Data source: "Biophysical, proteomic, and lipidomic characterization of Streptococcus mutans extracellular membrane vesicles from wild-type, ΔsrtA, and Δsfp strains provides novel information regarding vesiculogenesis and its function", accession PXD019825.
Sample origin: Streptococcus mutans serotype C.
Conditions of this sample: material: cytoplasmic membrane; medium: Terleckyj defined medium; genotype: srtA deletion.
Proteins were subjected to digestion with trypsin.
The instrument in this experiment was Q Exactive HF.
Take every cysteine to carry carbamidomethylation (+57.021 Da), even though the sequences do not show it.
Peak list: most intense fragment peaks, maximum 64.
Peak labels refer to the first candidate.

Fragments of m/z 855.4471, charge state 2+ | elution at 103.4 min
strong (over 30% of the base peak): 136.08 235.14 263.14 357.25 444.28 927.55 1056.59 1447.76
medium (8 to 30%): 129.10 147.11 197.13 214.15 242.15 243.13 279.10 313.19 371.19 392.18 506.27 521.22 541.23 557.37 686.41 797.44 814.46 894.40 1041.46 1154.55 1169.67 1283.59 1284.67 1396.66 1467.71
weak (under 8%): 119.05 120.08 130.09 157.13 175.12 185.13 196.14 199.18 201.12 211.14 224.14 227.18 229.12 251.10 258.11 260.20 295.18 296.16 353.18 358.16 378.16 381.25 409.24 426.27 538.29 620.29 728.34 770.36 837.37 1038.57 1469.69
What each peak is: 147.11 y1 | 260.20 y2 | 357.25 y3 | 444.28 y4 | 557.37 y5 | 686.41 y6 | 814.46 y7 | 927.55 y8 | 1056.59 y9 | 1169.67 y10 | 1447.76 y12 | 263.14 b2 | 541.23 b4 | 129.10 y1-H2O | 130.09 y1-NH3 | 426.27 y4-H2O | 797.44 y7-NH3 | 1038.57 y9-H2O | 235.14 a2 | 201.12 internal LS | 211.14 internal PL | 229.12 internal DL | 243.13 internal LE | 251.10 internal YD-CO | 258.11 internal QE | 279.10 internal YD | 353.18 internal EIQ-H2O | 358.16 internal DLE | 371.19 internal EIQ | 378.16 internal VYD | 392.18 internal YDL | 136.08 immonium Y
ID: YVYDLEIQELSPLK (prob. 0.90)
Modifications: none
Mass error: -7.4 ppm
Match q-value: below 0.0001
Observed mass: 1708.880 Da
Residues whose order the peaks leave open: Y1-V2, Y3-D4
Probably mixed in: QLAIELFGSEDSMIR (2+), giving 175.12 y1 | 242.15 b2 | 313.19 b3 | 506.27 y4 | 837.37 y7 | 894.40 y8 | 1041.46 y9 | 1154.55 y10 | 1283.59 y11 | 1467.71 y13